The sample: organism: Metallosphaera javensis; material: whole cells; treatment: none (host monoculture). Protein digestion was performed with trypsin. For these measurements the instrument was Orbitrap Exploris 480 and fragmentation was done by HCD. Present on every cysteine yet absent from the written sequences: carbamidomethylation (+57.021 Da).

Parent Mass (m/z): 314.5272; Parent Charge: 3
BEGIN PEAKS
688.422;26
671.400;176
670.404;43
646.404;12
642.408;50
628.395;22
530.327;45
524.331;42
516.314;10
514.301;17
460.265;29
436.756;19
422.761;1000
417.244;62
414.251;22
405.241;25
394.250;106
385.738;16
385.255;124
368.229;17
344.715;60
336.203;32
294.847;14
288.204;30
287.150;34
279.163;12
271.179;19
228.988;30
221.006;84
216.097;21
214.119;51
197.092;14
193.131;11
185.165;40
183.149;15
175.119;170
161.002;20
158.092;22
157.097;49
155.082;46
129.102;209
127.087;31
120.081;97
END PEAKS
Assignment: PGVFRPIR [99%]
PTMs: none | Calculated mass: 940.5607 Da | Share of listed intensity explained: 79% | Bonds covered: 7 of 7 | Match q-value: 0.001 | Measured neutral mass: 940.560 Da
Fragment annotation: 175.119 is y1; 288.204 is y2; 385.255 is y3; 193.131 is y3(2+); 271.179 is y4(2+); 688.422 is y5; 344.715 is y5(2+); 394.250 is y6(2+); 422.761 is y7(2+); 155.082 is b2; 279.163 is b5(2+); 158.092 is y1-NH3; 368.229 is y3-NH3; 524.331 is y4-NH3; 671.400 is y5-NH3; 336.203 is y5-NH3(2+); 385.738 is y6-NH3(2+); 414.251 is y7-NH3(2+); 127.087 is a2; 129.102 is int. GV-CO; 157.097 is int. GV; 460.265 is int. GVFR; 120.081 is immonium F